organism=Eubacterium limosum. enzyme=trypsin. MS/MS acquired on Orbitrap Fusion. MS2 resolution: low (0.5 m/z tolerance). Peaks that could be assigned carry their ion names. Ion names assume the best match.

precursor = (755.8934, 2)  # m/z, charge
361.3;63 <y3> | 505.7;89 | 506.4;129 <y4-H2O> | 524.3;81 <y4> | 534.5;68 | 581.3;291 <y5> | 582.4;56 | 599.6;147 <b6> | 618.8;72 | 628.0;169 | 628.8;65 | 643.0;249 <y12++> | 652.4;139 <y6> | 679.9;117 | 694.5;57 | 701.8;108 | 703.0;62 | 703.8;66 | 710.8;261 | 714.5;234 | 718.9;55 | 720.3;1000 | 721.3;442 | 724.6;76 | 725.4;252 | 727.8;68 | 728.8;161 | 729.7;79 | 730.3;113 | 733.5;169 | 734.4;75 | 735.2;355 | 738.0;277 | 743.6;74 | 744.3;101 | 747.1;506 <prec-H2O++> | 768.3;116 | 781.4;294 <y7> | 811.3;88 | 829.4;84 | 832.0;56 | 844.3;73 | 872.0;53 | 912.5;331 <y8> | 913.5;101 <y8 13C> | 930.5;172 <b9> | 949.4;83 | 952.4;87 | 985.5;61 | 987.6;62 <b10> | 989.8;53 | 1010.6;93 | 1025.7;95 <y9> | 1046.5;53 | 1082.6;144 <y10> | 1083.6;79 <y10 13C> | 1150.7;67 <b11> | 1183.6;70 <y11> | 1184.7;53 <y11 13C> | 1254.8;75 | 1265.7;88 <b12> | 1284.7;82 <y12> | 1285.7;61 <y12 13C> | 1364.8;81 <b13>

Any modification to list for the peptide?
No reportable modification.

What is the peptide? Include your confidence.
LLTTGLMEAGYDVK
P(correct): 99%

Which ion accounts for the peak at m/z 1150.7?
The peak at m/z 1150.7 is the ion b11, which here means the first 11 residues (LLTTGLMEAGY), charge 1+.

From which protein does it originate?
Indolepyruvate oxidoreductase subunit beta (B2M23_17050, A0AAC9W4G2), residues 22 to 35 (shared; other genes: 1).

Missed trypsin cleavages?
No, none.